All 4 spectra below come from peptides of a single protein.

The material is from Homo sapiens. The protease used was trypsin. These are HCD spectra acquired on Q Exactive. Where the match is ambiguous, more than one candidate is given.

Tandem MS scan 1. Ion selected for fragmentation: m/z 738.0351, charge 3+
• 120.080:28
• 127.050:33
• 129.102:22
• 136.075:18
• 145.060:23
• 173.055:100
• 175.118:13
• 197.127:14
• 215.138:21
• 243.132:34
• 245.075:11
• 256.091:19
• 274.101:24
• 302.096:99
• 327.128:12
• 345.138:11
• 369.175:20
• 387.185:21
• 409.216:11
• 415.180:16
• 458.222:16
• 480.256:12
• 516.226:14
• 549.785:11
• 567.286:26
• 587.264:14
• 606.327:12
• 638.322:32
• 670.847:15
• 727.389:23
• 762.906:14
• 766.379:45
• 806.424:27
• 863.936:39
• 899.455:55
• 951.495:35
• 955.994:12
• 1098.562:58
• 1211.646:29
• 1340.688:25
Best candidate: GDELADSALEIFK[Carbamidomethyl]QASAFSR
Probability correct: 90%
Ions assigned: 175.118 = y1 +R; 409.216 = y3 +FS; 480.256 = y4 +A; 567.286 = y5 +S; 638.322 = y6 +A; 766.379 = y7 +Q; 951.495 = y8 +K[Carbamidomethyl]; 1098.562 = y9 +F; 549.785 = y9^2+; 1211.646 = y10 +I; 606.327 = y10^2+; 1340.688 = y11 +E; 670.847 = y11^2+; 727.389 = y12^2+ +L; 762.906 = y13^2+ +A; 806.424 = y14^2+ +S; 863.936 = y15^2+ +D; 899.455 = y16^2+ +A; 955.994 = y17^2+ +L; 173.055 = b2 +GD; 302.096 = b3 +E; 415.180 = b4 +L; 145.060 = a2; 274.101 = a3; 387.185 = a4; 215.138 = int. EL-CO; 243.132 = int. EL; 245.075 = int. DE; 345.138 = int. ADSA; 120.080 = Imm-F

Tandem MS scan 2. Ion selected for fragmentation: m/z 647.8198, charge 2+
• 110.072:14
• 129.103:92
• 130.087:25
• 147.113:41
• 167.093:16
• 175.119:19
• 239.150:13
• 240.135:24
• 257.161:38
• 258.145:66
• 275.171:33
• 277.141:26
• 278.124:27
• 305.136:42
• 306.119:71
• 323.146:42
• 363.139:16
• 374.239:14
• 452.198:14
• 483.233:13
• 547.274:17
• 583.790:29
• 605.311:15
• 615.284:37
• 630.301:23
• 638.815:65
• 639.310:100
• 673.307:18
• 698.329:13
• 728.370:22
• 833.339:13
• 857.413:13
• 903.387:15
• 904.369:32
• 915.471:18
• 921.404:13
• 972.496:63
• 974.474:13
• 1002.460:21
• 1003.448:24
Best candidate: QH[Carbamidomethyl]GPNVC[Carbamidomethyl]AVQK
Probability correct: 90%
Ions assigned: 147.113 = y1 +K; 275.171 = y2 +Q; 374.239 = y3 +V; 605.311 = y5 +C[Carbamidomethyl]A; 915.471 = y8 +PNV; 972.496 = y9 +G; 583.790 = y10^2+ +H[Carbamidomethyl]; 323.146 = b2 +QH[Carbamidomethyl]; 921.404 = b8; 129.103 = y1-H2O; 130.087 = y1-NH3; 257.161 = y2-H2O; 258.145 = y2-NH3; 305.136 = b2-H2O; 306.119 = b2-NH3; 363.139 = b3-NH3; 673.307 = b6-NH3; 833.339 = b7-NH3; 903.387 = b8-H2O; 904.369 = b8-NH3; 452.198 = b8-H2O^2+; 1002.460 = b9-H2O; 1003.448 = b9-NH3; 638.815 = precursor-H2O^2+; 639.310 = precursor-NH3^2+; 110.072 = Imm-H

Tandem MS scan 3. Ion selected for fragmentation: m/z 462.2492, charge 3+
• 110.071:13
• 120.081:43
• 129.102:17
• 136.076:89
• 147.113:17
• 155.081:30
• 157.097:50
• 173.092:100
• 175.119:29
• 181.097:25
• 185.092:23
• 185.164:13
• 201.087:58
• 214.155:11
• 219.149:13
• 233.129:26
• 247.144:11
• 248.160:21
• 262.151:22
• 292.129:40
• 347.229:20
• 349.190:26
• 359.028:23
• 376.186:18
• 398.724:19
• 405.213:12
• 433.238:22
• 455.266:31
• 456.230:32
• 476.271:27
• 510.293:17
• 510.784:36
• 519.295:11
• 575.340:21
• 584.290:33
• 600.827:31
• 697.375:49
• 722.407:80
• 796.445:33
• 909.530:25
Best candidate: SPYQLVLQH[Carbamidomethyl]SR
Probability correct: 90%
Ions assigned: 175.119 = y1 +R; 262.151 = y2 +S; 456.230 = y3 +H[Carbamidomethyl]; 584.290 = y4 +Q; 697.375 = y5 +L; 349.190 = y5^2+; 796.445 = y6 +V; 398.724 = y6^2+; 909.530 = y7 +L; 455.266 = y7^2+; 519.295 = y8^2+ +Q; 600.827 = y9^2+ +Y; 433.238 = y10^3+ +P; 185.092 = b2 +SP; 510.293 = y8-H2O^2+; 510.784 = y8-NH3^2+; 157.097 = a2; 292.129 = int. YQ; 405.213 = int. YQL; 110.071 = Imm-H; 136.076 = Imm-Y

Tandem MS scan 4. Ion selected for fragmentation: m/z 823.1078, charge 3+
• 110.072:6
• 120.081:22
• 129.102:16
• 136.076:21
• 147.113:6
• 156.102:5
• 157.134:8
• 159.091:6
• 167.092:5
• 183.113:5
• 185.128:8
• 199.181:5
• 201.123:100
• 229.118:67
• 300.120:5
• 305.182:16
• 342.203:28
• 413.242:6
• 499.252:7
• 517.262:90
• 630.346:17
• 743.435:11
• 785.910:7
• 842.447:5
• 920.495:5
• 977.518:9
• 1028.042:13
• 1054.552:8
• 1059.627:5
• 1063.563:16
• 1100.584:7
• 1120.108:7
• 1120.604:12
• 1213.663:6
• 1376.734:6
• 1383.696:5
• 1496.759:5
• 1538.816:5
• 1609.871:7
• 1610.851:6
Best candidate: DILATNGVIH[Carbamidomethyl]YIDELLIPDSAK
Probability correct: 90%
Ions assigned: 147.113 = y1 +K; 305.182 = y3 +SA; 517.262 = y5 +PD; 630.346 = y6 +I; 743.435 = y7 +L; 1100.584 = y10 +DEL; 1213.663 = y11 +I; 1376.734 = y12 +Y; 785.910 = y13^2+ +H[Carbamidomethyl]; 842.447 = y14^2+ +I; 920.495 = y16^2+ +GV; 977.518 = y17^2+ +N; 1028.042 = y18^2+ +T; 1063.563 = y19^2+ +A; 1120.108 = y20^2+ +L; 229.118 = b2 +DI; 342.203 = b3 +L; 413.242 = b4 +A; 129.102 = y1-H2O; 499.252 = y5-H2O; 1054.552 = y19-H2O^2+; 201.123 = a2; 157.134 = int. LA-CO; 185.128 = int. LA; 300.120 = int. PDS; 110.072 = Imm-H; 136.076 = Imm-Y; 1120.604 = y20^2+ isotope

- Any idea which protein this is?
  Transforming growth factor-beta-induced protein ig-h3 (TGFBI, Q15582).

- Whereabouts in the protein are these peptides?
  SPYQLVLQHSR (28-38), QHGPNVCAVQK (43-53), DILATNGVIHYIDELLIPDSAK (356-377), GDELADSALEIFKQASAFSR (643-662).

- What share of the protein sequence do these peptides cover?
  64 of 683 amino acid residues (9%).